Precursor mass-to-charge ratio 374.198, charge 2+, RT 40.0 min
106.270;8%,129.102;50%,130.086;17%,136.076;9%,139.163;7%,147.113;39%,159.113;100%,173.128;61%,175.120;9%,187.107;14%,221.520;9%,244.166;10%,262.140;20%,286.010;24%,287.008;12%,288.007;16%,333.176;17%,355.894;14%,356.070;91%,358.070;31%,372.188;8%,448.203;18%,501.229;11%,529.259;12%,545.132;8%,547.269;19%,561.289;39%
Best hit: SVLDADK
Reliability: 0.99
Other candidates: n/a
Modifications: none | Monoisotopic mass: 746.3810 Da | Share of listed intensity explained: 47% | Backbone bonds with an ion: 5 of 6 | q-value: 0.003 | Organism: Saccharomyces cerevisiae | Measured neutral mass: 746.381 Da
Annotated peaks:
106.270;8% (unknown),129.102;50% (y(1)-H2O),130.086;17% (y(1)-NH3),136.076;9% (unknown),139.163;7% (unknown),147.113;39% (y(1)),159.113;100% (a(2)),173.128;61% (unknown),175.120;9% (unknown),187.107;14% (b(2)),221.520;9% (unknown),244.166;10% (unknown),262.140;20% (y(2)),286.010;24% (unknown),287.008;12% (unknown),288.007;16% (unknown),333.176;17% (y(3)),355.894;14% (unknown),356.070;91% (unknown),358.070;31% (unknown),372.188;8% (unknown),448.203;18% (y(4)),501.229;11% (unknown),529.259;12% (unknown),545.132;8% (unknown),547.269;19% (unknown),561.289;39% (y(5))

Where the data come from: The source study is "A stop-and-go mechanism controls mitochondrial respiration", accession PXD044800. Taxonomy: Saccharomyces cerevisiae. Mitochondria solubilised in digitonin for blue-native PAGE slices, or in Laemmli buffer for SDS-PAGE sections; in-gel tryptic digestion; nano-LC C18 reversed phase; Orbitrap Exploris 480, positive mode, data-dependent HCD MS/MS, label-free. Conditions of this sample: material: mitochondria. Digest: trypsin. The mass spectrometer was Orbitrap Exploris 480.